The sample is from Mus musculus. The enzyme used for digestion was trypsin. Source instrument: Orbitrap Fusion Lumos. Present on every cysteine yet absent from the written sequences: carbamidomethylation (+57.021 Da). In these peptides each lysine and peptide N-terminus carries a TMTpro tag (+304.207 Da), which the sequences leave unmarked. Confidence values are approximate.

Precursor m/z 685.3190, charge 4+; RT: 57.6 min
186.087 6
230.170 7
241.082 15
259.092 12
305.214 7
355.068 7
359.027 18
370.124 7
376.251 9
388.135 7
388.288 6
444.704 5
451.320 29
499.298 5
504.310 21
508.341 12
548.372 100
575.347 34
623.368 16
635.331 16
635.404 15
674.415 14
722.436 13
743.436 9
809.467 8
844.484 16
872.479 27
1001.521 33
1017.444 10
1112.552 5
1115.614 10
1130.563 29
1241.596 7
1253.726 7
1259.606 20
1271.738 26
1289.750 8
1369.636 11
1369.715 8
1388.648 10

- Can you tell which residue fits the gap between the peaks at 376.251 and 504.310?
  Gap of 128.059 observed, consistent with residue mass 128.059 for glutamine (Q).

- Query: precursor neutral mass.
  Using (m/z − 1.00728) × 4, the mass is 2737.247 Da.

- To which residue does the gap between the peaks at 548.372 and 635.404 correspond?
  Spacing 87.032 -> serine (S), residue mass 87.032.

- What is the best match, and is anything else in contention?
  AQAVS(+79.97)EEEEEEEGQSSSPK (confidence 99%)

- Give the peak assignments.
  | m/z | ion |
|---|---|
| 451.320 | y(1) |
| 548.372 | y(2) |
| 635.404 | y(3) |
| 722.436 | y(4) |
| 809.467 | y(5) |
| 376.251 | b(1) |
| 504.310 | b(2) |
| 575.347 | b(3) |
| 674.415 | b(4) |
| 743.436 | b(5)-H3PO4 |
| 872.479 | b(6)-H3PO4 |
| 1001.521 | b(7)-H3PO4 |
| 1130.563 | b(8)-H3PO4 |
| 1259.606 | b(9)-H3PO4 |
| 1388.648 | b(10)-H3PO4 |
| 1369.636 | precursor++ |
| 186.087 | internal GQ |
| 241.082 | internal EE-H2O |
| 259.092 | internal EE |
| 370.124 | internal EEE-H2O |
| 388.135 | internal EEE |
| 305.214 | tag ion |

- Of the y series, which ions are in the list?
  y1, y2, y3, y4 and y5.

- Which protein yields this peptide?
  ATP-dependent RNA helicase DDX24 (Ddx24, Q9ESV0), residues 76 to 94.